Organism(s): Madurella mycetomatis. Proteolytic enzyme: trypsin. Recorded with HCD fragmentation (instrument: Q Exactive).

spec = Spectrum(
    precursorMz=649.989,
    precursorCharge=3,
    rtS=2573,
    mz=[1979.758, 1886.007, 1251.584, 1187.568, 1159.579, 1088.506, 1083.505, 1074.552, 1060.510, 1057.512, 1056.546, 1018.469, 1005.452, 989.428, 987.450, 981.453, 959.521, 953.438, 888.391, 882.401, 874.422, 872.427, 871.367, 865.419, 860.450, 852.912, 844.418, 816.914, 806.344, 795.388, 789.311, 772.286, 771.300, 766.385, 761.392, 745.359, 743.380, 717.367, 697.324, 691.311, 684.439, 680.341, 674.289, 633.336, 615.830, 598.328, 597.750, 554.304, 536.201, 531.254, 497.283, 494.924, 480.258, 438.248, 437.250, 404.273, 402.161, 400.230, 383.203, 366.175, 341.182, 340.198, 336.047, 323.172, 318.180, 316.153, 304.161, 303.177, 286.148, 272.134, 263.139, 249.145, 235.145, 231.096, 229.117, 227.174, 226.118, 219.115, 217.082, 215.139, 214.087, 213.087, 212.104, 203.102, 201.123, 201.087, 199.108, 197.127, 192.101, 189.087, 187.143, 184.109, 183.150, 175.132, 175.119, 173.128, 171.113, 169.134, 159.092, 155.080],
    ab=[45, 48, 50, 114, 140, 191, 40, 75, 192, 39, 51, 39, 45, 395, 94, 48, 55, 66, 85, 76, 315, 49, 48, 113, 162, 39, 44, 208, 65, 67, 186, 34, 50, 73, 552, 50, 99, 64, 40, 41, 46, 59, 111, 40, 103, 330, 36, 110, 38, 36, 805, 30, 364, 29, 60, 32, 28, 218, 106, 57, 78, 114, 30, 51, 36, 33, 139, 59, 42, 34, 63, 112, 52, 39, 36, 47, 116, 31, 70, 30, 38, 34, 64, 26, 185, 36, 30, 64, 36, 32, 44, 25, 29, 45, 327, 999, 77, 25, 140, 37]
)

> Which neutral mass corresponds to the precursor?
From (m/z − 1.00728) × 3 we get 1946.945 Da.

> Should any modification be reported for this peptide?
No, none.

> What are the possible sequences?
SIDTWDRDVVYTPPQR
Confidence: 0.99
Other candidates: none

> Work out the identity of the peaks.
173.13 is a2+, 497.28 is y4+, 761.39 is y6+, 989.43 is b8+, 480.26 is y4-NH3+, 598.33 is y5+, 175.12 is y1+, 400.23 is y3+, 816.91 is y13++, 1060.51 is a9+, 1088.51 is b9+, 201.12 is b2+, 860.45 is y7+, 159.09 is Imm-W, 1159.58 is a10+, 226.12 is internal PQ, 1187.57 is b10+, 865.42 is y14-H2O++, 249.15 is y4++, 383.20 is y3-NH3+, 615.83 is y10++, 743.38 is y6-H2O+, 171.11 is internal TP-CO, 1074.55 is y9+, 766.39 is y12++, 217.08 is internal DT, 263.14 is internal VY, 303.18 is y2+, 959.52 is y8+, 235.15 is internal VY-CO, 323.17 is internal PPQ, 1056.55 is y9-H2O+, 286.15 is y2-NH3+, 1057.51 is y9-NH3+, 229.12 is internal ID, 272.13 is internal DR, 316.15 is b3+, 189.09 is internal DT-CO, 199.11 is internal TP